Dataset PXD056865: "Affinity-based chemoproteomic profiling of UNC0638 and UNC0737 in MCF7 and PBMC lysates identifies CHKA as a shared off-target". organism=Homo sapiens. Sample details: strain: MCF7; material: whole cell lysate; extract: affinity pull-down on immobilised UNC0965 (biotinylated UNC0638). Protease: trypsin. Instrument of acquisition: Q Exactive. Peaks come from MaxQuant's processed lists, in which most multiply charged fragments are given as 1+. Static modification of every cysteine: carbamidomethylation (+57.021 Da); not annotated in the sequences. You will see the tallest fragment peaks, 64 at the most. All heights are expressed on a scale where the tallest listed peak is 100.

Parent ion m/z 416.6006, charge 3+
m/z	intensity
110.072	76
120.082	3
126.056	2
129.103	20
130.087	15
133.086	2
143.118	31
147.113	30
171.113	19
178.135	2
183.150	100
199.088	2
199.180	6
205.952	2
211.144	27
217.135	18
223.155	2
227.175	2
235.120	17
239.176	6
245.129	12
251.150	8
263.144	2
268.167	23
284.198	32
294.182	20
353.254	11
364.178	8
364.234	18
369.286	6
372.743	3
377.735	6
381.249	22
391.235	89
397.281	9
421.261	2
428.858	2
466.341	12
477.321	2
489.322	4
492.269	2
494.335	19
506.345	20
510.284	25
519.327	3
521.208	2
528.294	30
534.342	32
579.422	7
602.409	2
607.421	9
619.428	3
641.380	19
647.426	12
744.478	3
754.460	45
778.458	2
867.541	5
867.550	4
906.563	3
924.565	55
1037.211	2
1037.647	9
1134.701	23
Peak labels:
110.07,immonium H
120.08,immonium F
129.10,y1-18
130.09,y1-17
143.12,int(LG-28)
147.11,y1
171.11,int(LG)
183.15,a2
199.18,int(LL-28)
211.14,b2
217.14,int(PF-28)
223.16,int(LH-28)
227.18,int(LL)
235.12,int(HP)
245.13,int(PF)
251.15,int(LH)
268.17,int(PLG)
284.20,int(LGL)
294.18,y2
353.25,a4
364.23,int(LLH)
377.74,y6^2+
381.25,b4
391.24,y3
397.28,int(LGLL)
466.34,a5
477.32,int(LLLH)
494.34,b5
510.28,y4-18
519.33,y9^2+
528.29,y4
579.42,a6
607.42,b6
641.38,y5
754.46,y6
867.54,y7
924.57,y8
1037.65,y9
1134.70,y10
Interpretation: LPLGLLLHPFK (99%)
PTMs: none
Chemical formula: C63H102N14O12
Error: -0.2 ppm
Cleavages seen: 10 of 10
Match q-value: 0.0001
From protein: Protein transport protein Sec24A (SEC24A, O95486)
Species: Homo sapiens
Observed mass: 1246.780 Da
Residues whose order the peaks leave open: none